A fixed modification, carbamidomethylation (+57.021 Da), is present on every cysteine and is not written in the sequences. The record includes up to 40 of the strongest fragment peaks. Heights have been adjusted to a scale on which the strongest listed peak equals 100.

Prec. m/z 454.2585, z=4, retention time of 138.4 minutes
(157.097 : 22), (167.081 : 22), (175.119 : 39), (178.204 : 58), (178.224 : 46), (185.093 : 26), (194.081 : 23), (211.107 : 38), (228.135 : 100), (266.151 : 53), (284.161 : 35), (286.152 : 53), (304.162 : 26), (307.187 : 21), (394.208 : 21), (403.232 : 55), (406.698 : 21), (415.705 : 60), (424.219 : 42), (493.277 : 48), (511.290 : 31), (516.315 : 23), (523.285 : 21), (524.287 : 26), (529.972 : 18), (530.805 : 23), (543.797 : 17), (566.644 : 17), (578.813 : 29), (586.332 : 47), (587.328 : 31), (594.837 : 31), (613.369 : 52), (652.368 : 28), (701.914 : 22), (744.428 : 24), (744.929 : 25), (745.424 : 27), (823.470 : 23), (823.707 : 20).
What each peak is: no ion series assigned
Match: no reliable match
Observed mass: 1813.005 Da

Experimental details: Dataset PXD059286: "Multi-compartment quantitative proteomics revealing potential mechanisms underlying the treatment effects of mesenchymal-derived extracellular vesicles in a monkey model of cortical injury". In terms of species, the sample is from Macaca mulatta. The sample: material: depleted plasma; health: cortical injury of primary motor cortex; time: 14 days after injury (before second infusion). Proteolysis was carried out with trypsin. Acquired on Orbitrap Fusion Lumos with HCD.